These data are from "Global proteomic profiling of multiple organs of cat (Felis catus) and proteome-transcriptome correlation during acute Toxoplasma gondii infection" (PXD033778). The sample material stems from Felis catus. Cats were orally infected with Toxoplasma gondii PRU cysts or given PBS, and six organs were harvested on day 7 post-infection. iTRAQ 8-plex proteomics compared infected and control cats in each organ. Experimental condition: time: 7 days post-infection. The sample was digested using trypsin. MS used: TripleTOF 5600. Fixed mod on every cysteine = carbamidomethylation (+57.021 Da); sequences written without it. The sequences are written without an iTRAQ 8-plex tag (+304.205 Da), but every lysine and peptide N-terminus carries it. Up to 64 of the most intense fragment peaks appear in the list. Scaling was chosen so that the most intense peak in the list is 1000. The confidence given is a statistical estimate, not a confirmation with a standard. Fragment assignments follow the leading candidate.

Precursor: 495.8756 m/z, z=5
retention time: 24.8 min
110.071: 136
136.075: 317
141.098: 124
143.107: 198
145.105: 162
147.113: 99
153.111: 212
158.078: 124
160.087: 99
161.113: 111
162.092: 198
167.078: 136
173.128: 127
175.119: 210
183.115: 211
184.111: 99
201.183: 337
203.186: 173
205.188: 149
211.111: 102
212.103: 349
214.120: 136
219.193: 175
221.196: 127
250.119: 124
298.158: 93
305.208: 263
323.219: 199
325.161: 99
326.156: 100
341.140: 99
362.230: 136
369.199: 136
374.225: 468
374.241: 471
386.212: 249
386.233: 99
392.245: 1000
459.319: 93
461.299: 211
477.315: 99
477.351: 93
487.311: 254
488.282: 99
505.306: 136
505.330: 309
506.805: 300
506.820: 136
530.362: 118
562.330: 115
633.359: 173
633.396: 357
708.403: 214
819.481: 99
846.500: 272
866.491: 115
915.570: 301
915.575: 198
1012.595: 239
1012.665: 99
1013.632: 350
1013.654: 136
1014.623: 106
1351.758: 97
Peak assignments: 175.12 [y1 +R]; 386.21 [y3 +PN]; 915.57 [y5 +PK]; 506.82 [y6++ +P]; 392.25 [b1 +S]; 505.33 [b2 +I]; 633.40 [b3 +Q]; 846.50 [b5 +VN]; 562.33 [y7-H2O++]; 136.08 [Y immonium]
Possible identities:
#1 SIQVNYNPNEPPKPNR (almost certain)
Modified residues: only the fixed ones
Calculated mass: 2474.3491 Da
Matched intensity: 26%
Backbone bonds with an ion: 8 of 15
Precursor neutral mass: 2474.342 Da
Stretches of unproven order: V4-N5, Y6-E10, P12-K13, P14-N15